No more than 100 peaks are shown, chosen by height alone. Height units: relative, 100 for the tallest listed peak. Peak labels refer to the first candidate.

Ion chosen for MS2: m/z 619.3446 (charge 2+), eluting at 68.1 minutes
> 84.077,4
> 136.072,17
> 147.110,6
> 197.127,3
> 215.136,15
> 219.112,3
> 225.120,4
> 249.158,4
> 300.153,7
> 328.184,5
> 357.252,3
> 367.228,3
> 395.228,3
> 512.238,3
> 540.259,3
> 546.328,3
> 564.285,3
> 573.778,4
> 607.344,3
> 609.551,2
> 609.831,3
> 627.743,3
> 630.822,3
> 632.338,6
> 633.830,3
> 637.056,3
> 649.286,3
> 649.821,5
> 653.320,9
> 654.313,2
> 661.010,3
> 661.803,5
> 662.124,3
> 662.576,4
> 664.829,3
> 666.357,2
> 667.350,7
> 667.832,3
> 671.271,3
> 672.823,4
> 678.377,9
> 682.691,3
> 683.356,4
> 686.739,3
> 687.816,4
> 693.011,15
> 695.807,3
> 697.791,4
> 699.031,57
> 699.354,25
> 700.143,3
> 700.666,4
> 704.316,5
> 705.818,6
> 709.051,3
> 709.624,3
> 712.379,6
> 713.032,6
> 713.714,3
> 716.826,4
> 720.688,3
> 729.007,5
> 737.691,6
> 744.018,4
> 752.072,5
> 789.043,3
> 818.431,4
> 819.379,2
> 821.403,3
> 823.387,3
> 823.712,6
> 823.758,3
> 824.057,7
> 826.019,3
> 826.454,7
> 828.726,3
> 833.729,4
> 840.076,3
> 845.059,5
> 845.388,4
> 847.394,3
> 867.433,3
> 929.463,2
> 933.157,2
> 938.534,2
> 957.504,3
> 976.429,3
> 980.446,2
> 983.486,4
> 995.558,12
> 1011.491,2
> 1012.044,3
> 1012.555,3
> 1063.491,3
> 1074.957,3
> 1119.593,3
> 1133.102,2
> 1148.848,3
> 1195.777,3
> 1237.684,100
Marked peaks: y1 = 147.110; y3 = 357.252; y5 = 607.344; y6 = 678.377; y8 = 938.534; y9 = 995.558; b3 = 300.153; b2-H2O = 225.120; b4-H2O = 395.228; a2 = 215.136; precursor = 1237.684
Leading candidate: ELGLFASYIPK
Reliability: fairly confident, 90%
Mods: none; Monoisotopic mass: 1236.6754 Da; Precursor error: -0.6 ppm; Explained intensity: 28%; Backbone bonds with an ion: 6 of 10; Neutral mass: 1236.675 Da; Residues the ladder does not order: E1-L2, L4-F5, S7-Y8, I9-P10

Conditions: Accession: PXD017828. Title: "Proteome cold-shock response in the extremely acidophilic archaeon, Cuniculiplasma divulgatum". Taxonomy: Cuniculiplasma divulgatum. Sample details: strain: S5 (JCM 30642T); material: cells; medium: modified DSMZ medium 88. The protease used was trypsin.